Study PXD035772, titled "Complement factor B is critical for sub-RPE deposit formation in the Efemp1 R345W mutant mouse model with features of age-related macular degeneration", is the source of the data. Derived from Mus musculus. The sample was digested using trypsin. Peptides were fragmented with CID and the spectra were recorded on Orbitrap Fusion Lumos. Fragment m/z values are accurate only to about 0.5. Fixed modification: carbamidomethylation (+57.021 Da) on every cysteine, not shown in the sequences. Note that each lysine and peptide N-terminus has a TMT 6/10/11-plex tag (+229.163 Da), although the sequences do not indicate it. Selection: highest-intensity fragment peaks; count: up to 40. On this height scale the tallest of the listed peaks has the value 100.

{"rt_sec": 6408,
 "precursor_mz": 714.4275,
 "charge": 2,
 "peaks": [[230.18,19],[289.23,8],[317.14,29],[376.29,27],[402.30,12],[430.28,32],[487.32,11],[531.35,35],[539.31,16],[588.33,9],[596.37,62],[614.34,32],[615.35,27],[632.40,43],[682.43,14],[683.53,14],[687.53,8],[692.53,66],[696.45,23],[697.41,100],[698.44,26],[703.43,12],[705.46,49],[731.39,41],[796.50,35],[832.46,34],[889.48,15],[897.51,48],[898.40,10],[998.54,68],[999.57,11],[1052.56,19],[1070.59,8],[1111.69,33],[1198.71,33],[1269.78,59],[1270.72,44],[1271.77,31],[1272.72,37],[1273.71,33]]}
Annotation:
y1 +K	376.29
y2 +Y	539.31
y3 +G	596.37
y4 +T	697.41
y5 +V	796.50
y6 +T	897.51
y7 +T	998.54
y8 +L	1111.69
b1 +S	317.14
b2 +L	430.28
b3 +T	531.35
b4 +T	632.40
b5 +V	731.39
b6 +T	832.46
b7 +G	889.48
b8 +Y	1052.56
b4-H2O	614.34
a1	289.23
a2	402.30
a5	703.43
precursor-H2O^2+	705.46
y4 isotope	698.44
y6 isotope	898.40
y7 isotope	999.57
Peptide: SLTTVTGYK (confident)
Precursor mass error: -2.3 ppm | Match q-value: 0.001 | Cleavage: one end was not made by the enzyme | Order not shown by the fragments: none